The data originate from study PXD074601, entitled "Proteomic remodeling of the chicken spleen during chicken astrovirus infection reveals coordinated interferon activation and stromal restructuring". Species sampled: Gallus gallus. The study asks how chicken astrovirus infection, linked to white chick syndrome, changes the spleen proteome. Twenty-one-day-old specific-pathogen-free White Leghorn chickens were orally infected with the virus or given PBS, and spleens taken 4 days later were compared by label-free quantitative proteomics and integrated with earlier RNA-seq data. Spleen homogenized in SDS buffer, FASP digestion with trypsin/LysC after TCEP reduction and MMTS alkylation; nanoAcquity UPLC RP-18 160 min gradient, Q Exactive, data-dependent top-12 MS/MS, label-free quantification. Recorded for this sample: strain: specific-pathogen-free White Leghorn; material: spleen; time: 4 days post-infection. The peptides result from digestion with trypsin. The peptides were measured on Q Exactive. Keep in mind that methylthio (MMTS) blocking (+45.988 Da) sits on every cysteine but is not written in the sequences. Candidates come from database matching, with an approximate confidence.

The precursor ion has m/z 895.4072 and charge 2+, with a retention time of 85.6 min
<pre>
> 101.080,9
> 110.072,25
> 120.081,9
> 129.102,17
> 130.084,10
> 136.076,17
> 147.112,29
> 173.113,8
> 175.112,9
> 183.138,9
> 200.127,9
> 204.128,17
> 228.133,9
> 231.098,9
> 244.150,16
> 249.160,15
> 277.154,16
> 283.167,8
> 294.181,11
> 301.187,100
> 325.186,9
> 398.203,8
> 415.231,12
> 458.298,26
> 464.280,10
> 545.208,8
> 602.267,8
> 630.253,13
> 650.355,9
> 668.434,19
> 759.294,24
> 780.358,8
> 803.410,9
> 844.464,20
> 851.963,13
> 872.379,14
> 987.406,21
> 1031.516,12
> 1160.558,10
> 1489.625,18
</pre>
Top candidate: TEFDHEIDMGSLNPGK
Reliability: 99%
PTMs: none; Chemical formula: C76H116N20O28S; Monoisotopic mass: 1788.7989 Da; Precursor mass error: +0.5 ppm; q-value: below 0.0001; From protein: Hexokinase-2 (HK2, A0A8V0ZAR2); Protein's organism: Gallus gallus; Order not fixed by the main ion series: T1-E2, F3-H5, M9-L12, P14-G15
Assignments:
301.187: y3+
147.112: y1+
110.072: imm(H)
759.294: b6+
987.406: b8+
1489.625: b13+
129.102: y1-H2O+
872.379: b7+
630.253: b5+
1031.516: y10+
415.231: y4+
1160.558: y11+
130.084: y1-NH3+
120.081: imm(F)
803.410: y8+
231.098: b2+
228.133: internal LN
325.186: internal LNP
780.358: y14++
398.203: y4-NH3+